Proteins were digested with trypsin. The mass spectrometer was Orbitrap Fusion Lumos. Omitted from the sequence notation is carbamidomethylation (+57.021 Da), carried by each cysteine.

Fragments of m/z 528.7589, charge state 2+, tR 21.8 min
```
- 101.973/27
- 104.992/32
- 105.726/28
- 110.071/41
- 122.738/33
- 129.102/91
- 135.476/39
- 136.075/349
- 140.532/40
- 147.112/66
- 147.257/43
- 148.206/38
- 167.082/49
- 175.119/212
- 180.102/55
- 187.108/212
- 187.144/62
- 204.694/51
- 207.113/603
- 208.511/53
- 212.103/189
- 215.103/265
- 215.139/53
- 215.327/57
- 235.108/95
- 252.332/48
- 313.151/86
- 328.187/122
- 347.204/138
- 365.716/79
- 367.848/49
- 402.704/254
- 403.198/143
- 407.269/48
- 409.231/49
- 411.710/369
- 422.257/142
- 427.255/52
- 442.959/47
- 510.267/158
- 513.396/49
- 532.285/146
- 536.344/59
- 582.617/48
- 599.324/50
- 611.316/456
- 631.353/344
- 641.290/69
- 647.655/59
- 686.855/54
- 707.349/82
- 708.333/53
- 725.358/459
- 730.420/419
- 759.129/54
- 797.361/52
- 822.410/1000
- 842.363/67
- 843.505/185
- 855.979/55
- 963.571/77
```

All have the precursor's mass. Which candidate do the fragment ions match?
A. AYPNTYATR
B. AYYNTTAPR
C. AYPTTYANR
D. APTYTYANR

A. Matches among the b and y ions: 8 for A, 4 for B, 5 for C and 1 for D.

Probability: 99%
Interpreted peaks:
- 175.119: y1+ +R
- 347.204: y3+ +AT
- 510.267: y4+ +Y
- 611.316: y5+ +T
- 725.358: y6+ +N
- 822.410: y7+ +P
- 411.710: y7++
- 235.108: b2+ +AY
- 707.349: y6-H2O+
- 708.333: y6-NH3+
- 402.704: y7-H2O++
- 403.198: y7-NH3++
- 207.113: a2+
- 212.103: int PN
- 313.151: int PNT
- 136.075: imm(Y)
Likely interfering peptide: DVIVVNKDR (2+, m/z 529.30): b2+ 215.103, b3+ 328.187, b4+ 427.255, y4+ 532.285, y5+ 631.353, y6+ 730.420, y7+ 843.505